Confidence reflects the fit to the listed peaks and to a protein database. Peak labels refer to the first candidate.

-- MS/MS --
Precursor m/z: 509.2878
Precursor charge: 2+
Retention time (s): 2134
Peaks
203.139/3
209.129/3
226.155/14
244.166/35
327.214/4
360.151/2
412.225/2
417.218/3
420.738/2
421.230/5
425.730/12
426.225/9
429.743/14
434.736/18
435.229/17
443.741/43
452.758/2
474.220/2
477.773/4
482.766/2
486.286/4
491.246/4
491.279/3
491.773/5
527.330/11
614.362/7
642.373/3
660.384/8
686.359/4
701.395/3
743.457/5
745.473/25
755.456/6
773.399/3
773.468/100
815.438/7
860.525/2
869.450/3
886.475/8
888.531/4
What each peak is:
y2 +AL: 203.139
y5 +SSN: 491.246
b3 +GLR: 327.214
b5 +SI: 527.330
b6 +S: 614.362
b7 +S: 701.395
b8 +N: 815.438
b9 +A: 886.475
b9(2+): 443.741
y5-17: 474.220
b9-17: 869.450
b9-18(2+): 434.736
b9-17(2+): 435.229
internal SSNA: 360.151
Best candidate: GLRSISSNAL
P(correct): 0.99
Mods: none
Chemical formula: C42H76N14O15
Monoisotopic mass: 1016.5615 Da
Bond coverage: 6 of 9
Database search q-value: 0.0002
Protein: Phosphatidylinositol-3,5-bisphosphate 3-phosphatase MTMR14 (MTMR14, Q8NCE2)
Protein positions: 641-650
Taxon: Homo sapiens
Measured neutral mass: 1016.561 Da
Residues the ladder does not order: G1-R3, S4-I5

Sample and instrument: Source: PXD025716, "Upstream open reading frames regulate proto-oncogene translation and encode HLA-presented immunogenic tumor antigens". Taxonomy: Homo sapiens. These are peptides measured without any protease digest. Fragmentation = CID.